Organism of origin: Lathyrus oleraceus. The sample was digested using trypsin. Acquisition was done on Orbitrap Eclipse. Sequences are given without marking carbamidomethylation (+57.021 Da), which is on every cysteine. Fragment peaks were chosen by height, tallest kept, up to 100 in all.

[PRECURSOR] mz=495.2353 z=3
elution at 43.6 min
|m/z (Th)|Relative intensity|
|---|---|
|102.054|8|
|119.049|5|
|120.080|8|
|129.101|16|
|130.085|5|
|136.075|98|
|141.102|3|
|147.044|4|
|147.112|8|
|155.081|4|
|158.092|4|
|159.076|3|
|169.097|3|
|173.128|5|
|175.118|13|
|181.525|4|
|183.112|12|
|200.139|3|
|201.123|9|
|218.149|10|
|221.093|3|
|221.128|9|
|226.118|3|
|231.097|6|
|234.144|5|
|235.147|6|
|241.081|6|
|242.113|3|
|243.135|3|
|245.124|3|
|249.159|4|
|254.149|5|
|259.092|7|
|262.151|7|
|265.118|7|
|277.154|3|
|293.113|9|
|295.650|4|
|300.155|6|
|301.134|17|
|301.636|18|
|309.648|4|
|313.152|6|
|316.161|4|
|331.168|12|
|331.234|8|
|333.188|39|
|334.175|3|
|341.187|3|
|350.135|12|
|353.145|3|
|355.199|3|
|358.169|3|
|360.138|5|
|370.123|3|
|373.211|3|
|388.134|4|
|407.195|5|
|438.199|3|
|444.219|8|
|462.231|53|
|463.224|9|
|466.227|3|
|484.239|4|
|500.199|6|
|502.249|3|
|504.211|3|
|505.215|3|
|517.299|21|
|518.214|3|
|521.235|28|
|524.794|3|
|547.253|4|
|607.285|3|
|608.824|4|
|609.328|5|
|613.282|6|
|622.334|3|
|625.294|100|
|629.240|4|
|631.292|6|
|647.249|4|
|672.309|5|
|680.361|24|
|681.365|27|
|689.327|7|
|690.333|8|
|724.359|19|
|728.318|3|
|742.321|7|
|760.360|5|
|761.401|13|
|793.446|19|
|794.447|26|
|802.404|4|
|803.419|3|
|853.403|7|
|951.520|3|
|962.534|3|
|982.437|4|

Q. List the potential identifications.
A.
  LSATEEEVYEASR [confident]

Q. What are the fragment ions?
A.
102.054 → imm(E)
136.075 → imm(Y)
158.092 → y1-NH3
159.076 → SA internal
173.128 → a2
175.118 → y1
183.112 → b2-H2O
201.123 → b2
231.097 → TE internal
241.081 → EE-H2O internal
245.124 → y2-NH3
254.149 → b3-H2O
259.092 → EE internal
262.151 → y2
265.118 → YE-CO internal
293.113 → YE internal
313.152 → y5++
316.161 → y3-NH3
333.188 → y3
355.199 → b4-H2O
360.138 → TEE internal
370.123 → EEE-H2O internal
373.211 → b4
388.134 → EEE internal
444.219 → y4-H2O
462.231 → y4
484.239 → b5-H2O
502.249 → b5
607.285 → y5-H2O
613.282 → b6-H2O
625.294 → y5
631.292 → b6
724.359 → y6
742.321 → b7-H2O
853.403 → y7
982.437 → y8
Likely co-fragmented peptide: YDKNPALYGELAK (3+, m/z 494.59): y1 147.112, y2 218.149, y3 331.234, b3 407.195, y5 517.299, b4 521.235, y6 680.361, b6 689.327, y7 793.446, b7 802.404